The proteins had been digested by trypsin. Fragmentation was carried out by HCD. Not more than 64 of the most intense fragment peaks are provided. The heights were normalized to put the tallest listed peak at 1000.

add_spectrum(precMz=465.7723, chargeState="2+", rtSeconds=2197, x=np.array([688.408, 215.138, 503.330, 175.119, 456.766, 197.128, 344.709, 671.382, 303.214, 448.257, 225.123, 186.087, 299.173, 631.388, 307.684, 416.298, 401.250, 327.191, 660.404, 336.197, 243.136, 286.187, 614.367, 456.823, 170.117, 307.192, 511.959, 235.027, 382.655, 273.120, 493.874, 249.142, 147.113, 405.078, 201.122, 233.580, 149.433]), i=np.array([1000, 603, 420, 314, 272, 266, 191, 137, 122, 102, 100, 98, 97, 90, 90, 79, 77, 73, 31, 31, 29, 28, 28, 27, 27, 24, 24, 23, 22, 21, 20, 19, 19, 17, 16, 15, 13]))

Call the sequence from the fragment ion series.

The neutral mass calculated from the precursor m/z 465.7723 and charge 2+ is 929.530 Da.

y ladder, read from the C-terminal end, beginning with water plus a proton (19.018):
y1 175.119: +156.101 = R
y2 303.214: +128.095 = K
y3 416.298: +113.084 = L/I
y4 503.330: +87.032 = S
y5 631.388: +128.058 = Q
y6 688.408: +57.020 = G
MH+ minus the last y ion: 242.13 = a mass that would fit E + L/I, or K + N

These steps get as far as <242.13>GQSLKR, leaving the gaps open. L is written for L/I.

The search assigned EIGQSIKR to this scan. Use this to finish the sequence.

EI accounts for the 242.13 gap (calc. 242.127).
Calculated mass 929.529 Da; observed 929.530 Da.

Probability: 0.99
Identified fragments: y1 (175.119), y2 (303.214), y3 (416.298), y4 (503.330), y5 (631.388), y6 (688.408), y6^2 (344.709), y7^2 (401.250), b2 (243.136), y2-NH3 (286.187), y5-NH3 (614.367), y5-H2O^2 (307.192), y5-NH3^2 (307.684), y6-NH3 (671.382), y6-NH3^2 (336.197), b2-H2O (225.123), a2 (215.138), p-H2O^2 (456.766), GQ internal (186.087), SI internal (201.122), GQS internal (273.120), IGQ internal (299.173)